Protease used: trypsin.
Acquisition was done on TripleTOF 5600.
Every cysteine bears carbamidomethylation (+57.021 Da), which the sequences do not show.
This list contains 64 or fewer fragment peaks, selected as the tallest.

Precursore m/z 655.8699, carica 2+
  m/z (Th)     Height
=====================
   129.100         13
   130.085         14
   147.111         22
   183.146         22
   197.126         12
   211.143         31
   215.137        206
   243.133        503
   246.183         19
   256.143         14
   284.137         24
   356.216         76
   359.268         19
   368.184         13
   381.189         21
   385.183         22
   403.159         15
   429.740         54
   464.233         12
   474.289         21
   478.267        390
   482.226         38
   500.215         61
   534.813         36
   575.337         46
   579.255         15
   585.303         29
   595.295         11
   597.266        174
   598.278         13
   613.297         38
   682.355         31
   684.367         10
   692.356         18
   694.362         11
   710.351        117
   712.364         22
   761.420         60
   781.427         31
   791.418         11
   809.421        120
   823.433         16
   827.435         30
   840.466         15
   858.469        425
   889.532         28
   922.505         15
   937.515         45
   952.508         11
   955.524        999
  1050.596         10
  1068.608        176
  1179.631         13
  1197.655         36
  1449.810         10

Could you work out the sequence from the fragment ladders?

The precursor ion at m/z 655.8699 carries charge 2+, so its neutral mass is 1309.725 Da.

y series (read from the C-terminus; start 19.018, water plus a proton):
y1 147.111: +128.093 = K
y2 246.183: +99.072 = V
y3 359.268: +113.085 = L/I
y4 474.289: +115.021 = D
y5 575.337: +101.048 = T
y6 761.420: +186.083 = W
y7 858.469: +97.049 = P
y8 955.524: +97.055 = P
y9 1068.608: +113.084 = L/I
y10 1197.655: +129.047 = E
MH+ exceeds the last y ion by 113.08, corresponding to L/I

b ions read from the N-terminal end; the starting point is a proton (1.007):
b2 243.133: +242.126 = a gap, perhaps E + L/I, or K + N
b3 356.216: +113.083 = L/I

Answer: the peptide is IELPPWTDIVK, with calculated mass 1309.728 Da. The steps do not tell L from I, so the letters chosen there are not shown by the ladders.

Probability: 99%
Labelled peaks: y(1)-18 = 129.100, y(1)-17 = 130.085, y(1) = 147.111, LP internal = 211.143, a(2) = 215.137, b(2) = 243.133, y(2) = 246.183, PW-28 internal = 256.143, PW internal = 284.137, b(3) = 356.216, y(3) = 359.268, PPW internal = 381.189, WTD internal = 403.159, y(7)^2+ = 429.740, y(4) = 474.289, y(8)^2+ = 478.267, PWTD internal = 500.215, y(9)^2+ = 534.813, y(5) = 575.337, PPWTD internal = 597.266, PWTDI internal = 613.297, PPWTDI internal = 710.351, PWTDIV internal = 712.364, y(6) = 761.420, y(7)-18 = 840.466, y(7) = 858.469, y(8)-18 = 937.515, y(8) = 955.524, y(9)-18 = 1050.596, y(9) = 1068.608, y(10)-18 = 1179.631, y(10) = 1197.655